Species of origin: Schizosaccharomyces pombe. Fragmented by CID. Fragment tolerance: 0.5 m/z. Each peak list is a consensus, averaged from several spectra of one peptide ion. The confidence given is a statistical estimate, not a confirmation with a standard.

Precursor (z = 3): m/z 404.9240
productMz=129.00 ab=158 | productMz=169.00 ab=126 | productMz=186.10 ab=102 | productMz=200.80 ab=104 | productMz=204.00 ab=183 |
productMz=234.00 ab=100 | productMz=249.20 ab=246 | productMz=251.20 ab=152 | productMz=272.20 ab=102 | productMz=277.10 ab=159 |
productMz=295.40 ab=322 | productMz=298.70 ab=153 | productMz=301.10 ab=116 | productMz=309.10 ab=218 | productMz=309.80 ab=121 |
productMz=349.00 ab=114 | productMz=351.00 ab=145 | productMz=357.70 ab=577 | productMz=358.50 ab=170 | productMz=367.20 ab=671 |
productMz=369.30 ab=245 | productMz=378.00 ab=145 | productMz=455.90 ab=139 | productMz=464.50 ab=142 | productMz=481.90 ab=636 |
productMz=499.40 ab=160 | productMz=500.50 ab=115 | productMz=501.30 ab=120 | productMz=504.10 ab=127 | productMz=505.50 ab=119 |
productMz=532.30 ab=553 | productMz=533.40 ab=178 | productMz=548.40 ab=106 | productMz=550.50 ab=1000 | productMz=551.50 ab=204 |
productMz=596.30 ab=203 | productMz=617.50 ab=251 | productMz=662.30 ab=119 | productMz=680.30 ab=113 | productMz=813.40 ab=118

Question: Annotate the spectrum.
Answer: 204.00 -> y2; 499.40 -> y5; 596.30 -> y6; 298.70 -> y6++; 481.90 -> y9++; 550.50 -> y10++; 367.20 -> y10+++; 251.20 -> b2; 504.10 -> b4; 617.50 -> b5; 309.10 -> b5++; 357.70 -> b6++; 813.40 -> b7; 455.90 -> b8++; 505.50 -> b9++; 129.00 -> y1-H2O; 186.10 -> y2-H2O

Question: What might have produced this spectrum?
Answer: IHRPLPVPVGK
How sure: firm, 99%

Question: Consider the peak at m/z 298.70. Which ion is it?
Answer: The ion y6++ accounts for m/z 298.70: the last 6 residues (PVPVGK), charge 2+.

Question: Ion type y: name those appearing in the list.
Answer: y2, y5, y6, y9 and y10.

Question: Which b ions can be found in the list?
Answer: b2, b4, b5, b6, b7, b8 and b9.

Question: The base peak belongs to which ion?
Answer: The ion at m/z 550.50 is y10++, corresponding to the last 10 residues (HRPLPVPVGK), charge 2+.